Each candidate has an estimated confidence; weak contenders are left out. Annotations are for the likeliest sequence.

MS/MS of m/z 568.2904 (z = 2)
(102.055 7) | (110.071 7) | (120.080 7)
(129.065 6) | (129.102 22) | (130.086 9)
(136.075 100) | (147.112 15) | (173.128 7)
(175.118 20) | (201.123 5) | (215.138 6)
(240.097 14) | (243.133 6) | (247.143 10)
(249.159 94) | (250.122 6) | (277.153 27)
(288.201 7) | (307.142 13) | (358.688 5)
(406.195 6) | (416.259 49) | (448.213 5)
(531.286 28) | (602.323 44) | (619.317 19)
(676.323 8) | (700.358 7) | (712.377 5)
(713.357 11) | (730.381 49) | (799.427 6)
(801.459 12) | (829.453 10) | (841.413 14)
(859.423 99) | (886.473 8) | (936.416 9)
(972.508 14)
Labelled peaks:
175.12  y1 +R
288.20  y2 +I
416.26  y4 +GA
531.29  y5 +D
602.32  y6 +A
730.38  y7 +Q
859.42  y8 +E
972.51  y9 +L
277.15  b2 +YL
406.20  b3 +E
712.38  y7-H2O
713.36  y7-NH3
841.41  y8-H2O
249.16  a2
129.07  internal GA
215.14  internal LE-CO
243.13  internal LE
102.06  imm(E)
136.08  imm(Y)
Plausible peptides:
  YLEQADGAIR - 99%
Modified residues: none
Error: -0.6 ppm
Matched intensity: 74%
Organism: Vibrio cholerae
Order not shown by the fragments: G7-A8

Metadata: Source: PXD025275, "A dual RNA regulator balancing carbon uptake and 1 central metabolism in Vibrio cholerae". Sample species: Vibrio cholerae O1 biovar El Tor str. N16961. Sample conditions: material: cell lysate immunoprecipitate; genotype: wild type with SPA-tagged vcdP over-expression plasmid; treatment: anti-FLAG pull-down; medium: LB; time: mid-log phase. Protein digestion was performed with trypsin. Spectra were acquired by HCD fragmentation; the instrument was Q Exactive Plus.